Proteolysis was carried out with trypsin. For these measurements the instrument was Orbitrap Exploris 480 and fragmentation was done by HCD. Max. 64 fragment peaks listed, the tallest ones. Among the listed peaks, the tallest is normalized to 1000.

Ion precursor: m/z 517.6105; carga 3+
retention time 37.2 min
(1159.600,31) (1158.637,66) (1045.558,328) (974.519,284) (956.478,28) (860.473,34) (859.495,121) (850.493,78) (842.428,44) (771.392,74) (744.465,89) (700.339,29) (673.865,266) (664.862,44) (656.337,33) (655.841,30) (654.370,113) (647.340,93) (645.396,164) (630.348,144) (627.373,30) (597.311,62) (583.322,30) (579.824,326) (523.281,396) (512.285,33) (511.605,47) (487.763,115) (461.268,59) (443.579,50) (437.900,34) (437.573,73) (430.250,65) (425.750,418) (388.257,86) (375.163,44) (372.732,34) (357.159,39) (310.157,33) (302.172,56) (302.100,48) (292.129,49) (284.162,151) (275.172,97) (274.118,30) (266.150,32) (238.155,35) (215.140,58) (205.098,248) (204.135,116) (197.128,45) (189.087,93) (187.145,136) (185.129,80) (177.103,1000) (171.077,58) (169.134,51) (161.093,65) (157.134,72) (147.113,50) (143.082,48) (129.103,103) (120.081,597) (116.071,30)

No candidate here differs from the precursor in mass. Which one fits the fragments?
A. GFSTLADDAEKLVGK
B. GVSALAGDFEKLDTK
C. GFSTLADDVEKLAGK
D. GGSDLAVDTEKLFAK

Result: C, GFSTLADDVEKLAGK.

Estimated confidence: confident, 99%
Peak identities:
a_2 177.103
immonium F 120.081
y_10++ 523.281
y_10 1045.558
y_11++ 579.824
y_9 974.519
y_13++ 673.865
b_2 205.098
y_6 645.396
internal-STL-H2O 284.162
y_12++ 630.348
internal-TL-CO 187.145
y_8 859.495
y_2 204.135
y_9++ 487.763
y_1-H2O 129.103
y_3 275.172
internal-ST 189.087
y_7 744.465
y_4 388.257
internal-LA 185.129
internal-LA-CO 157.134
y_11 1158.637
internal-ST-CO 161.093
y_8++ 430.250
internal-ST-H2O 171.077
internal-TL 215.140
internal-STL 302.172
y_1 147.113
b_3 292.129
internal-ADD 302.100
precursor-H2O+++ 511.605
internal-TL-H2O 197.128
y_13-H2O++ 664.862
y_7++ 372.732
b_3-H2O 274.118